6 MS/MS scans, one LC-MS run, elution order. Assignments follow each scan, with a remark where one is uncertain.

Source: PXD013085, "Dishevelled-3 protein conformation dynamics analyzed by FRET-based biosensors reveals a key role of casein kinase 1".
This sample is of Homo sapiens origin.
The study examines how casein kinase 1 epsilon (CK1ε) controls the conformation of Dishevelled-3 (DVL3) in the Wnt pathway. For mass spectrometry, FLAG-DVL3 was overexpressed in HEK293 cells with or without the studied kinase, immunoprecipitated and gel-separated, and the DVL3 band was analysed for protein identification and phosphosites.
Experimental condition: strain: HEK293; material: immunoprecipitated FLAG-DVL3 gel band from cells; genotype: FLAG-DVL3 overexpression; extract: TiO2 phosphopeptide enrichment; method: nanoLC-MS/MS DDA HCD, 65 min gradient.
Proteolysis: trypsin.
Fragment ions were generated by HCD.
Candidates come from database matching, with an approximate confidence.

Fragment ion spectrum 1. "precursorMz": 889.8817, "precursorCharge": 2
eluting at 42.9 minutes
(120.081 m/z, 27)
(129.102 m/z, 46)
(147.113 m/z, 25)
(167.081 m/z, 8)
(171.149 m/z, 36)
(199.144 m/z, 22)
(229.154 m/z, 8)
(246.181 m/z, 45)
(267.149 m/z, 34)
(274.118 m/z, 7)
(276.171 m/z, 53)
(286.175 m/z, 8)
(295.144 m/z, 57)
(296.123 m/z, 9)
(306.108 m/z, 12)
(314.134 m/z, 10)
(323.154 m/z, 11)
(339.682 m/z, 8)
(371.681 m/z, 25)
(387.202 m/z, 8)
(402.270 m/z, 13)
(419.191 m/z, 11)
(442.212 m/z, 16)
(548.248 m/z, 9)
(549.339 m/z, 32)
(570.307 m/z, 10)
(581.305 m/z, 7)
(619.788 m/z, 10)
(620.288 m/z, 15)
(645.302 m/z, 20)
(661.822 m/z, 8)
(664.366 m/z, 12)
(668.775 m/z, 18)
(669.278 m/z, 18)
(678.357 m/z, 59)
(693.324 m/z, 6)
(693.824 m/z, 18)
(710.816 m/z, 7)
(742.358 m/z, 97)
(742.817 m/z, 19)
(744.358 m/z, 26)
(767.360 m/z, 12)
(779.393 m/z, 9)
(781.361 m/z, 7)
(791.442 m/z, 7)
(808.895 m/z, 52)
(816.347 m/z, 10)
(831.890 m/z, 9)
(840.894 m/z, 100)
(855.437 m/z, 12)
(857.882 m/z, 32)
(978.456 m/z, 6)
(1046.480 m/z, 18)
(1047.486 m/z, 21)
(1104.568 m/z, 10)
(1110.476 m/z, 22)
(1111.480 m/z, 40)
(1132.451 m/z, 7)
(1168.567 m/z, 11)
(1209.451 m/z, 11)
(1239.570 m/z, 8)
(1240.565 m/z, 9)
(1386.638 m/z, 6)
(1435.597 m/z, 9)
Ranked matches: {"FFFKS(ph)M(ox)DDDFGVVK via the M+1 peak": "confident, 99%"}
PTMs: phosphorylation on S5 and oxidation on M6
Explained intensity: 37%
Peaks accounted for:
120.081 F immonium
129.102 y1-H2O
147.113 y1
229.154 y2-NH3
246.181 y2
267.149 a2
295.144 b2
402.270 y4
419.191 DFGV internal
442.212 b3
549.339 y5
570.307 b4
619.788 y11-H3PO4^2
620.288 y11-H3PO4^2 isotope
664.366 y6
668.775 y11^2
669.278 y11^2 isotope
693.324 y12-H3PO4^2
693.824 y12-H3PO4^2 isotope
779.393 y7
1110.476 y10-H3PO4
1111.480 y10-H3PO4 isotope

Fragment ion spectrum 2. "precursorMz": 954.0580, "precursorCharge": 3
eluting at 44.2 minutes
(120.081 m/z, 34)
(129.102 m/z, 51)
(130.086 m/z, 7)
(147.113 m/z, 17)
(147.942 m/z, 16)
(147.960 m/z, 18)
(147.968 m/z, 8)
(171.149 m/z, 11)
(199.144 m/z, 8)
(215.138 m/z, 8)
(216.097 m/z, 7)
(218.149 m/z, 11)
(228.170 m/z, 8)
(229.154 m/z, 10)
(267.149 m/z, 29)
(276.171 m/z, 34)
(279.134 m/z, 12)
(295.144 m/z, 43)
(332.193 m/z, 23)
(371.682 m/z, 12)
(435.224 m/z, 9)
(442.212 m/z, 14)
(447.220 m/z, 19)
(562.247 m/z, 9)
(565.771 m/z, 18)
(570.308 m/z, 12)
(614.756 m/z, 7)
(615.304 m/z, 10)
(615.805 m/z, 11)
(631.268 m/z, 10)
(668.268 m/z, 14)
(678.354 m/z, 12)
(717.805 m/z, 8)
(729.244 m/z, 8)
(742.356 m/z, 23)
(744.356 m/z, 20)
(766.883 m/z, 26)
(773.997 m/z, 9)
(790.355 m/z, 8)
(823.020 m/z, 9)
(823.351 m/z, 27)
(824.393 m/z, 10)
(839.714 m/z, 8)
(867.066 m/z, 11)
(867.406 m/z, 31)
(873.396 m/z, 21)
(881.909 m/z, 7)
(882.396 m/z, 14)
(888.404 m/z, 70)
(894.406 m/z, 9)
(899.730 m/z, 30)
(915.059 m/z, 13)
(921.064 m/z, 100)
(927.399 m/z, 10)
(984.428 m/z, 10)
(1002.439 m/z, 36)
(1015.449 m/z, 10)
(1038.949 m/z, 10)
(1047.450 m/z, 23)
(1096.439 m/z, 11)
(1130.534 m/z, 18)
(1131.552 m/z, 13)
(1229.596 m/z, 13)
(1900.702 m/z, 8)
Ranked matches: {"FFFKS(ph)M(ox)DDDFGVVKEEIS(ph)DDNAK via the M+1 peak": "confident, 99%"}
PTMs: phosphorylation on S5, oxidation on M6 and phosphorylation on S18
Explained intensity: 58%
Peaks accounted for:
120.081 F immonium
129.102 y1-H2O
130.086 y1-NH3
147.113 y1
171.149 VV-CO internal
199.144 VV internal
218.149 y2
228.170 VK internal
267.149 a2
276.171 FK internal
295.144 b2
332.193 y3
442.212 b3
447.220 y4
562.247 y5
565.771 y10-H3PO4^2
570.308 b4
614.756 y10^2
615.304 y11-H3PO4^2
615.805 y11-H3PO4^2 isotope
631.268 y6-H3PO4
668.268 b11-H3PO4^2
717.805 b12-H3PO4^2
729.244 y6
744.356 y7-H3PO4
766.883 y14-H3PO4^2
824.393 y15-H3PO4^2
881.909 y16-H3PO4^2
921.064 precursor-H3PO4^3
1002.439 y9-H3PO4
1096.439 y19-H3PO4^2
1130.534 y10-H3PO4
1229.596 y11-H3PO4

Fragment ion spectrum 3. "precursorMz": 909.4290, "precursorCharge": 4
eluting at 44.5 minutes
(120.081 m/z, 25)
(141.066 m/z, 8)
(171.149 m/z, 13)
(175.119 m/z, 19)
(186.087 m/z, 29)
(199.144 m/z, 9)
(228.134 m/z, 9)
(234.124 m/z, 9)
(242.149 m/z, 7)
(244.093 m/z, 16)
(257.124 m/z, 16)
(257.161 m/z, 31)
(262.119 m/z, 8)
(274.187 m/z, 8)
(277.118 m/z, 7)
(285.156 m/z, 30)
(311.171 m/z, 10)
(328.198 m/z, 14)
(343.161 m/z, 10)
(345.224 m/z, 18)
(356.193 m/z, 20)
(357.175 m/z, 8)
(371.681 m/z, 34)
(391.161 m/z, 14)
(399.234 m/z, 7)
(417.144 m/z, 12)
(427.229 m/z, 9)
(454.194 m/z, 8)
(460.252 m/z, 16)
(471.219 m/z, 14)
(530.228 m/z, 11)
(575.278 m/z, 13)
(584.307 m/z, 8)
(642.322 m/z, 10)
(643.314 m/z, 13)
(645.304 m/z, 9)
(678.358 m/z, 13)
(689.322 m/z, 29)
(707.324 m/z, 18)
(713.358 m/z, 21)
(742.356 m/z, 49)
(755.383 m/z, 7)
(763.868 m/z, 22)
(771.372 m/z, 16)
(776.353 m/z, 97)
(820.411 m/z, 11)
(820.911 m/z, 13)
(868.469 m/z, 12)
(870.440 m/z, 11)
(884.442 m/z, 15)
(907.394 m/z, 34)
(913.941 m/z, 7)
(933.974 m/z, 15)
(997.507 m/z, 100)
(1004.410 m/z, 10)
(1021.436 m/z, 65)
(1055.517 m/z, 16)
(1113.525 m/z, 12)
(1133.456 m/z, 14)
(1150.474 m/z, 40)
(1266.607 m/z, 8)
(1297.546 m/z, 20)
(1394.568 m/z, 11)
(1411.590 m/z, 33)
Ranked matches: {"GGAVAADGRIEPGDM(ox)LLQVNEINFENMSNDDAVR via the M+1 peak": "probable, 95%"}
PTMs: oxidation on M15
Explained intensity: 79%
Peaks accounted for:
120.081 F immonium
175.119 y1
186.087 b3
228.134 QV internal
234.124 NF-CO internal
242.149 LQ internal
244.093 NE internal
257.161 y2-NH3
262.119 NF internal
274.187 y2
277.118 FE internal
285.156 b4
328.198 y3-NH3
343.161 VNE internal
345.224 y3
356.193 b5
357.175 NEI internal
391.161 NFE internal
399.234 a6
417.144 PGDM(ox) internal
427.229 b6
460.252 y4
471.219 QVNE internal
530.228 PGDM(ox)L internal
575.278 y5
643.314 PGDM(ox)LL internal
689.322 y6
707.324 b15^2
755.383 b9
763.868 b16^2
776.353 y7
820.411 b17^2
820.911 b17^2 isotope
868.469 b10
884.442 b18^2
907.394 y8
933.974 b19^2
997.507 b11
1004.410 y9-NH3
1021.436 y9
1055.517 b21^2
1133.456 y10-NH3
1150.474 y10
1266.607 b14
1297.546 y11
1394.568 y12-NH3
1411.590 y12

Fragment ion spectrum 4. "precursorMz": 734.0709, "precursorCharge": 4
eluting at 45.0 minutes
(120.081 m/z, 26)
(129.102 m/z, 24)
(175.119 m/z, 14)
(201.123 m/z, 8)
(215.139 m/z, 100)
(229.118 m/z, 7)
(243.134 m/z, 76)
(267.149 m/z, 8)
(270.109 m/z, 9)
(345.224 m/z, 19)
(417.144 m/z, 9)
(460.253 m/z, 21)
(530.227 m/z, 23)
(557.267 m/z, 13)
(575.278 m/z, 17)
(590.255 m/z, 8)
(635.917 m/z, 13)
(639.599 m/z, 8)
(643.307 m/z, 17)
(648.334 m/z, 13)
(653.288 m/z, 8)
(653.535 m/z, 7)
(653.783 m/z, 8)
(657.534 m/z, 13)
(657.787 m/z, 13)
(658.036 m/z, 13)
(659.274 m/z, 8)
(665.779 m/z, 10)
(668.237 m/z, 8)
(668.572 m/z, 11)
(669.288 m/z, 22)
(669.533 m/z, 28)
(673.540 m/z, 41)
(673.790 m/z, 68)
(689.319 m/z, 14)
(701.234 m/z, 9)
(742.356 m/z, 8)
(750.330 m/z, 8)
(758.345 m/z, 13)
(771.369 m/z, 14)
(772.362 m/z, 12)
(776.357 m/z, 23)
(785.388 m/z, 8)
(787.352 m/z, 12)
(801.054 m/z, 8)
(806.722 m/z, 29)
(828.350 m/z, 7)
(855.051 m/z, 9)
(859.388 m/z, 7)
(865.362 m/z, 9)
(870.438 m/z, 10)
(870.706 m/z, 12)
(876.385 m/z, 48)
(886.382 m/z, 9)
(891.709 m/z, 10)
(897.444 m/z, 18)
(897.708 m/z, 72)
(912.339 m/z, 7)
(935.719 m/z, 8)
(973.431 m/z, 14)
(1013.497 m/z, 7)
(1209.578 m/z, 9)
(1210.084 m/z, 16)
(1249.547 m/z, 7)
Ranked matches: {"IEPGDM(ox)LLQVNDVNFENMS(ph)NDDAVR via the M+2 peak": "likely, 65%", "IEP(ox)GDMLLQVNDVNFENMS(ph)NDDAVR via the M+2 peak": "unlikely, 20%", "other": "unlikely, 15%"}
Too few site-determining ions to place the modification firmly.
Peaks accounted for, taking the likeliest candidate:
120.081 F immonium
175.119 y1
215.139 a2
243.134 b2
270.109 PGD internal
345.224 y3
417.144 PGDM(ox) internal
460.253 y4
530.227 PGDM(ox)L internal
557.267 y5-H2O
575.278 y5
643.307 PGDM(ox)LL internal
659.274 b6
689.319 y6
758.345 y7-H3PO4
772.362 b7
1013.497 b9
1209.578 b11-NH3

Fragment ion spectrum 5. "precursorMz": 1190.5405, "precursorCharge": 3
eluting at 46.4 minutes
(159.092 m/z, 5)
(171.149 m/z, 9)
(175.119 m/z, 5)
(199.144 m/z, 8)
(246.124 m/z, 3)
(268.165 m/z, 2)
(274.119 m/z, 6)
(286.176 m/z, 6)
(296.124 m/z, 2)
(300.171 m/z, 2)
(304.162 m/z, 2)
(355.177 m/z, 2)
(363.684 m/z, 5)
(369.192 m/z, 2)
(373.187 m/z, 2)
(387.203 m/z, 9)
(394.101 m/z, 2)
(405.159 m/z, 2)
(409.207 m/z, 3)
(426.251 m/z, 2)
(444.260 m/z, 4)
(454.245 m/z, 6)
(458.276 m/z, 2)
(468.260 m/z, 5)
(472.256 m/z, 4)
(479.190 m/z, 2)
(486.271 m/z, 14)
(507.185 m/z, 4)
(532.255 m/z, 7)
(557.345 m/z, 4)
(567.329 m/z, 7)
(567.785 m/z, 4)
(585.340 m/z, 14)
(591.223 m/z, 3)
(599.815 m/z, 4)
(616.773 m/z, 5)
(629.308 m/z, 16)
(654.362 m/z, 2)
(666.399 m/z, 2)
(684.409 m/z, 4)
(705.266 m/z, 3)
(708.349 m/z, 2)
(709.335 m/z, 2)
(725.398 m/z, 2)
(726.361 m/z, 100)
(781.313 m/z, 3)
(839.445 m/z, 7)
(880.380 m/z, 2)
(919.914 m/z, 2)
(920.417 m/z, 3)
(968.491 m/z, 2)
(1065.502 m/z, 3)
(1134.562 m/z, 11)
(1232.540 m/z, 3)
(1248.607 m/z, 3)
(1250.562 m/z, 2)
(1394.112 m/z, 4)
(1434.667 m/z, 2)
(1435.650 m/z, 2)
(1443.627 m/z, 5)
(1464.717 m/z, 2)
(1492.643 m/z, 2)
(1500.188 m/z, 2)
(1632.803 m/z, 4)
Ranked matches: {"VVSWLVSAEGSHPDPAPFC(cam)ADNPS(ph)ELPPPMER via the M+1 peak": "confident, 99%"}
PTMs: carbamidomethylation on C19 and phosphorylation on S24
Explained intensity: 90%
Peaks accounted for:
159.092 W immonium
171.149 a2
175.119 y1
199.144 b2
246.124 SW-CO internal
268.165 b3-H2O
274.119 SW internal
286.176 b3
300.171 WL internal
304.162 y2
355.177 VSW-H2O internal
363.684 y6^2
369.192 SWL-H2O internal
373.187 VSW internal
387.203 SWL internal
394.101 PS(ph)E internal
405.159 PFC(cam) internal
444.260 a4
454.245 b4-H2O
472.256 b4
486.271 VSWL internal
507.185 PS(ph)EL internal
532.255 y4
557.345 a5
567.329 b5-H2O
567.785 y10-H3PO4^2
585.340 b5
591.223 PFC(cam)AD internal
616.773 y10^2
629.308 y5
666.399 b6-H2O
684.409 b6
705.266 PFC(cam)ADN internal
708.349 y6-H2O
709.335 y6-NH3
726.361 y6
839.445 y7
919.914 y16-H3PO4^2
920.417 y16-H3PO4^2 isotope
968.491 y8
1134.562 y10-H3PO4
1232.540 y10
1248.607 y11-H3PO4
1250.562 y23-H3PO4^2
1394.112 y26-H3PO4^2
1434.667 y13-H3PO4
1464.717 b14
1492.643 y27^2
1500.188 y28-H3PO4^2
1632.803 b16

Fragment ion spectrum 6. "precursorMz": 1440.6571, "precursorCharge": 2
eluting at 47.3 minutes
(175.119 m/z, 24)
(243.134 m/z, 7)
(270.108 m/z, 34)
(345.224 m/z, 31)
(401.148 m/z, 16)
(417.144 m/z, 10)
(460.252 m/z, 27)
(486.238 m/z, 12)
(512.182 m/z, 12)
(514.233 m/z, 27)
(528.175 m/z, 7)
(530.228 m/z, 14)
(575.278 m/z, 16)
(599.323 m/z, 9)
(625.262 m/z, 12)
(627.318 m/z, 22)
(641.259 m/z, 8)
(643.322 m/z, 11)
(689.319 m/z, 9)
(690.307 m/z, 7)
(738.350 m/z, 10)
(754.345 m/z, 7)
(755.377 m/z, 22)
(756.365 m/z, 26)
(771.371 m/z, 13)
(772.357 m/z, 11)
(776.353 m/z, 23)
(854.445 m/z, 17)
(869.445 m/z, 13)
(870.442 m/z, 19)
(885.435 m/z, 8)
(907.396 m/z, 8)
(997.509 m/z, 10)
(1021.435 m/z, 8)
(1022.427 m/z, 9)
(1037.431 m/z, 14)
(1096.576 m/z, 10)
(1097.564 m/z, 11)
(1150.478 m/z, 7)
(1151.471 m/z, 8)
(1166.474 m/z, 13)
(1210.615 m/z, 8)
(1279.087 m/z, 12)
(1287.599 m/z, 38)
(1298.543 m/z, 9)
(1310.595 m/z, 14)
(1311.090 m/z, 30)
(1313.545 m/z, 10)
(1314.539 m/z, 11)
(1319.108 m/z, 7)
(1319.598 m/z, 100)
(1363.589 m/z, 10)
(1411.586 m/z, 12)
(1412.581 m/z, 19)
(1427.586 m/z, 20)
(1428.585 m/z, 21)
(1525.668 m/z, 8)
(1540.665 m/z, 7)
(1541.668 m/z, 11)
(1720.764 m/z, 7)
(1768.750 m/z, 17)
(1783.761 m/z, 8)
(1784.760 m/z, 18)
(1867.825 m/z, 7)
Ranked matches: {"IEPGDMLLQVN(deam)EINFENM(ox)SNDDAVR": "unlikely, 35%", "IEPGDMLLQVNEIN(deam)FENM(ox)SNDDAVR": "unlikely, 25%", "IEPGDMLLQVNEINFENM(ox)SNDDAVR via the M+1 peak": "unlikely, 25%", "other": "unlikely, 15%"}
Peaks accounted for, taking the likeliest candidate:
175.119 y1
243.134 b2
270.108 PGD internal
345.224 y3
401.148 PGDM internal
460.252 y4
514.233 PGDML internal
575.278 y5
625.262 b6-H2O
627.318 PGDMLL internal
689.319 y6
738.350 b7-H2O
756.365 b7
776.353 y7
869.445 b8
997.509 b9
1037.431 y9
1096.576 b10
1166.474 y10
1287.599 y23-CH4SO^2
1310.595 y23-H2O^2
1311.090 y23-NH3^2
1313.545 y11
1314.539 y11 isotope
1319.598 y23^2
1363.589 y12-CH4SO
1427.586 y12
1428.585 y12 isotope
1540.665 y13
1541.668 y13 isotope